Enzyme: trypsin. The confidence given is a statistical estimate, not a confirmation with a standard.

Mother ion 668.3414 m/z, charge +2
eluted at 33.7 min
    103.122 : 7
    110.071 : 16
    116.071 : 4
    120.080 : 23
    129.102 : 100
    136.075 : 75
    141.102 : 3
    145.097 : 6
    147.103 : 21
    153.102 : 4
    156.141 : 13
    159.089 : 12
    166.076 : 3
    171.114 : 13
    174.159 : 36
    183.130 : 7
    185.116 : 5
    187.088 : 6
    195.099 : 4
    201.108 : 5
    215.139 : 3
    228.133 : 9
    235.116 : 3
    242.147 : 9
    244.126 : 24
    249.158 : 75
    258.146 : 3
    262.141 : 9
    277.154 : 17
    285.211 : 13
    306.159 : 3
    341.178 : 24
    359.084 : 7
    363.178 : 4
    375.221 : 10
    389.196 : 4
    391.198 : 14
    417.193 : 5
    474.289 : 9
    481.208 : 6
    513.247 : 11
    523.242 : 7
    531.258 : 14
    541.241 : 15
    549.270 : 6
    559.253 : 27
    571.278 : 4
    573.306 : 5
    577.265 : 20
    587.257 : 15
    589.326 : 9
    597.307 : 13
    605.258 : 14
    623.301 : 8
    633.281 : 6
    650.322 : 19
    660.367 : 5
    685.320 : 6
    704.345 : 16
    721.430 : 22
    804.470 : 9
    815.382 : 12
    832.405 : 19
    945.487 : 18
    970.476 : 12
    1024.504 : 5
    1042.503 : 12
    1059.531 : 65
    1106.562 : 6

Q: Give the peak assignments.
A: 262.14 y2, 375.22 y3, 474.29 y4, 589.33 y5, 704.35 y6, 832.41 y7, 945.49 y8, 1059.53 y9, 277.15 b2, 391.20 b3, 129.10 y1-H2O, 244.13 y2-H2O, 815.38 y7-NH3, 1042.50 y9-NH3, 249.16 a2, 136.08 imm(Y)

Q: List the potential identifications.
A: YINLQDDVIDK
Probability correct: 99%
Lower-ranked matches: nothing close

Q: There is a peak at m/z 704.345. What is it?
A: What appears at m/z 704.345 is y6, namely the last 6 residues (DDVIDK), charge 1+.

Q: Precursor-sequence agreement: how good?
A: Calc. m/z 668.3432, error -2.7 ppm.